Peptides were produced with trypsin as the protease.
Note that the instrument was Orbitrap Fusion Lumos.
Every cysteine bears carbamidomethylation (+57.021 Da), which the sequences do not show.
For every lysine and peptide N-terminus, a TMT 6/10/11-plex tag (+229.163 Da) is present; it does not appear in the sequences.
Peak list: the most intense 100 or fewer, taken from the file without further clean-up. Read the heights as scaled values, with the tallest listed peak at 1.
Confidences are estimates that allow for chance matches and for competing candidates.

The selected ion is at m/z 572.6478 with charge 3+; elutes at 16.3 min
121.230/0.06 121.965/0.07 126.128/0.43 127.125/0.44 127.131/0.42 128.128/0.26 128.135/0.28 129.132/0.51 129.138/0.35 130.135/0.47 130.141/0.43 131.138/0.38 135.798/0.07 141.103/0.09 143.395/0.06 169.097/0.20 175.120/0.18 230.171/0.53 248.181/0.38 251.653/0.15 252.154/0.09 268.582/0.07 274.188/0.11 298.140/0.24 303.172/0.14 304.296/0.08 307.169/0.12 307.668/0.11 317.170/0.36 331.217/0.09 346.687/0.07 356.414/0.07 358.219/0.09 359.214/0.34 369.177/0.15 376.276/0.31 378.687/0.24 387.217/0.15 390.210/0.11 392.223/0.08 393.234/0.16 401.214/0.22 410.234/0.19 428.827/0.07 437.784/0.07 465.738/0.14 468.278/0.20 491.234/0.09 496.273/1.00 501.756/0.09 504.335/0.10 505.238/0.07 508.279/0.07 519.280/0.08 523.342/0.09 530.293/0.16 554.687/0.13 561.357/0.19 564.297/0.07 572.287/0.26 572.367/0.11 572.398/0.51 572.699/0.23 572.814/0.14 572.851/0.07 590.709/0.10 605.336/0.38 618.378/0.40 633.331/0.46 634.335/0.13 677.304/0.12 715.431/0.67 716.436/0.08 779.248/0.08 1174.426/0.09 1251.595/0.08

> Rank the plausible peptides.
EHHPAEAPGGQK
Est. probability: 99%

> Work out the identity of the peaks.
  376.276 y1
  504.335 y2
  561.357 y3
  618.378 y4
  715.431 y5
  358.219 y5^2+
  359.214 b1
  496.273 b2
  633.331 b3
  317.170 b3^2+
  401.214 b5^2+
  465.738 b6^2+
  331.217 a1
  468.278 a2
  605.336 a3
  141.103 internal PA-28
  169.097 internal PA
  298.140 internal PAE
  369.177 internal PAEA
  230.171 cleaved tag
  126.128 reporter
  127.125 reporter
  127.131 reporter
  128.128 reporter
  128.135 reporter
  129.132 reporter
  129.138 reporter
  130.135 reporter
  130.141 reporter
  131.138 reporter
  634.335 b3 isotope
  716.436 y5 isotope

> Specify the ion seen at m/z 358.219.
The peak at m/z 358.219 belongs to y5^2+, i.e. the last 5 residues (PGGQK), charge 2+.